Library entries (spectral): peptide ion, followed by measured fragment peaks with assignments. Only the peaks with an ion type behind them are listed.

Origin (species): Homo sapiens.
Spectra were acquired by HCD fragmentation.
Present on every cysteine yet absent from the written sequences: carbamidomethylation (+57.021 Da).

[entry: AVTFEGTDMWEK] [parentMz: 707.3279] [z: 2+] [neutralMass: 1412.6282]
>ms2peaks
1) ion at 120.082, 21 (immonium F)
2) ion at 129.103, 9 (y1-H2O+)
3) ion at 130.087, 7 (y1-NH3+)
4) ion at 143.119, 79 (a2+)
5) ion at 147.114, 14 (y1+)
6) ion at 159.092, 7 (immonium W)
7) ion at 171.114, 61 (b2+)
8) ion at 173.129, 3 (internal VT-CO)
9) ion at 201.125, 8 (internal VT)
10) ion at 221.130, 93 (internal TF-CO)
11) ion at 231.116, 6 (internal TF-H2O)
12) ion at 249.125, 49 (internal TF)
13) ion at 254.152, 26 (b3-H2O+)
14) ion at 258.147, 9 (y2-H2O+)
15) ion at 272.162, 39 (b3+)
16) ion at 274.104, 3 (internal GTD)
17) ion at 276.158, 12 (y2+)
18) ion at 277.120, 10 (internal FE)
19) ion at 316.132, 4 (internal WE)
20) ion at 318.129, 3 (internal MW)
21) ion at 378.169, 11 (internal TFE)
22) ion at 391.237, 4 (a4+)
23) ion at 401.222, 12 (b4-H2O+)
24) ion at 403.151, 3 (internal EGTD)
25) ion at 419.231, 3 (b4+)
26) ion at 462.238, 27 (y3+)
27) ion at 530.264, 4 (b5-H2O+)
28) ion at 563.241, 6 (y9-NH3++)
29) ion at 571.748, 4 (y9++)
30) ion at 593.280, 28 (y4+)
31) ion at 613.269, 6 (y10-H2O++)
32) ion at 662.795, 5 (y11-H2O++)
33) ion at 698.322, 4 (precursor-H2O++)
34) ion at 809.354, 12 (y6+)
35) ion at 848.366, 8 (y7-H2O+)
36) ion at 849.344, 6 (y7-NH3+)
37) ion at 866.377, 100 (y7+)
38) ion at 977.408, 33 (y8-H2O+)
39) ion at 995.421, 96 (y8+)
40) ion at 1124.486, 3 (y9-H2O+)
41) ion at 1142.491, 45 (y9+)
42) ion at 1225.525, 5 (y10-H2O+)
43) ion at 1243.538, 52 (y10+)
Assignment confidence: near certain, 99%

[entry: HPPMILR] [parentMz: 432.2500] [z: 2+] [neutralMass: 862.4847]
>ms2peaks
1) ion at 110.073, 58 (immonium H)
2) ion at 158.094, 2 (y1-NH3+)
3) ion at 175.121, 12 (y1+)
4) ion at 195.115, 1 (internal PP)
5) ion at 201.108, 3 (internal PM-CO)
6) ion at 207.126, 2 (a2+)
7) ion at 217.110, 1 (b2-H2O+)
8) ion at 229.103, 6 (internal PM)
9) ion at 235.121, 46 (b2+)
10) ion at 271.179, 3 (y2-NH3+)
11) ion at 288.206, 2 (y2+)
12) ion at 314.164, 9 (b3-H2O+)
13) ion at 315.197, 28 (y5++)
14) ion at 326.156, 2 (internal PPM)
15) ion at 342.188, 5 (internal PMI)
16) ion at 363.723, 79 (y6++)
17) ion at 384.264, 1 (y3-NH3+)
18) ion at 401.291, 7 (y3+)
19) ion at 423.248, 47 (precursor-H2O++)
20) ion at 439.241, 4 (internal PPMI)
21) ion at 455.272, 2 (internal PMIL)
22) ion at 532.333, 19 (y4+)
23) ion at 552.326, 2 (internal PPMIL)
24) ion at 558.292, 2 (b5-H2O+)
25) ion at 612.360, 4 (y5-NH3+)
26) ion at 629.386, 100 (y5+)
27) ion at 671.376, 2 (b6-H2O+)
28) ion at 709.414, 6 (y6-NH3+)
29) ion at 726.439, 78 (y6+)
Assignment confidence: near certain, 99%

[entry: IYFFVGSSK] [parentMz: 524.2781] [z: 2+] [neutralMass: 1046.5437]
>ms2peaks
1) ion at 120.081, 33 (immonium F)
2) ion at 129.102, 18 (y1-H2O+)
3) ion at 130.087, 5 (y1-NH3+)
4) ion at 136.076, 99 (immonium Y)
5) ion at 147.113, 7 (y1+)
6) ion at 216.134, 4 (y2-H2O+)
7) ion at 219.150, 4 (internal FV-CO)
8) ion at 234.145, 10 (y2+)
9) ion at 247.144, 3 (internal FV)
10) ion at 249.160, 100 (a2+)
11) ion at 267.149, 13 (internal FF-CO)
12) ion at 277.155, 25 (b2+)
13) ion at 283.143, 9 (internal YF-CO)
14) ion at 295.144, 12 (internal FF)
15) ion at 304.165, 2 (internal FVG)
16) ion at 311.139, 4 (internal YF)
17) ion at 321.177, 9 (y3+)
18) ion at 360.188, 11 (y4-H2O+)
19) ion at 378.198, 34 (y4+)
20) ion at 394.213, 2 (internal FFV)
21) ion at 424.225, 4 (b3+)
22) ion at 458.209, 2 (internal YFF)
23) ion at 459.258, 5 (y5-H2O+)
24) ion at 477.267, 29 (y5+)
25) ion at 606.328, 2 (y6-H2O+)
26) ion at 624.335, 31 (y6+)
27) ion at 753.389, 5 (y7-H2O+)
28) ion at 771.403, 67 (y7+)
29) ion at 934.470, 18 (y8+)
Assignment confidence: near certain, 99%